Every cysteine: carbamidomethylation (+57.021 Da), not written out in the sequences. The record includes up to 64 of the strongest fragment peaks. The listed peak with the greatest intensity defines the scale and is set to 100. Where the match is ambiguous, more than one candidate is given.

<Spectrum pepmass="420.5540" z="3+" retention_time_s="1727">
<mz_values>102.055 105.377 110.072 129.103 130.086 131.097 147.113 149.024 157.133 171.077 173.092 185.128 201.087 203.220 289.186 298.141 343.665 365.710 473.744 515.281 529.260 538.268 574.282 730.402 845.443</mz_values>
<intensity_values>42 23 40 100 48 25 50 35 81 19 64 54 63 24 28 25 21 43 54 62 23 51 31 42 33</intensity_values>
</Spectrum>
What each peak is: 129.103 -> y1-H2O | 157.133 -> a2 | 173.092 -> int(AE-CO) | 201.087 -> int(AE) | 515.281 -> y5 | 473.744 -> y9^2 | 185.128 -> b2 | 538.268 -> y10^2 | 147.113 -> y1 | 130.086 -> y1-NH3 | 365.710 -> y7^2 | 730.402 -> y7 | 102.055 -> imm(E) | 845.443 -> y8 | 289.186 -> y3 | 298.141 -> int(PEA) | 529.260 -> y10-H2O^2
Ranked matches:
1) LAETDSKPEAAK (confidence 0.99)
Elemental formula: C53H90N14O21
Theoretical neutral mass: 1258.6405 Da
Error: -0.3 ppm
Intensity explained: 80%
Bond coverage: 7 of 11
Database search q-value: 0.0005
Source protein: Uncharacterized protein (LOC112293100, A9SI74)
Protein positions: 181-192
Order not shown by the fragments: L1-A2, S6-K7, P8-E9

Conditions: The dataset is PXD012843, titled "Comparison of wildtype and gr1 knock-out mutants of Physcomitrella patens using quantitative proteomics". The sample under study is from Physcomitrium patens. Conditions of this sample: material: protonema; treatment: low light; mixed genotypes: wild type background (plastid roGFP2 sensor line) and gr1 knockout. The peptides come from proteins digested with trypsin. Spectra from Q Exactive, fragmentation method HCD.